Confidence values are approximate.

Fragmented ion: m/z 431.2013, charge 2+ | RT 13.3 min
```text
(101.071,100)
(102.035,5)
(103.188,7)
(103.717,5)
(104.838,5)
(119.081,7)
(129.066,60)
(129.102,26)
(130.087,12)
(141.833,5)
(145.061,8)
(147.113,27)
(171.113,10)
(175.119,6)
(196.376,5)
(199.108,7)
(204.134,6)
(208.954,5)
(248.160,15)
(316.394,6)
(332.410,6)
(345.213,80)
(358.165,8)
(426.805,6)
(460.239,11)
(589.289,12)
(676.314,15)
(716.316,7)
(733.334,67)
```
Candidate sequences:
- GAGSEDPTK (99%)
Molecular formula: C34H56N10O16; Mass error: +0.5 ppm; Matched intensity: 84%; Taxon: Bordetella bronchiseptica; Neutral mass: 860.388 Da
Labelled peaks: [(101.071, "a2"), (129.066, "b2"), (129.102, "y1-H2O"), (130.087, "y1-NH3"), (145.061, "GS internal"), (147.113, "y1"), (171.113, "PT-CO internal"), (199.108, "PT internal"), (248.160, "y2"), (345.213, "y3"), (358.165, "y7-H2O^2"), (460.239, "y4"), (676.314, "y6"), (716.316, "y7-NH3"), (733.334, "y7")]

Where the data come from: Sample species: Bordetella bronchiseptica. The sample: material: cells; medium: Stainer-Scholte medium. Cleavage enzyme: trypsin. Source instrument: Q Exactive.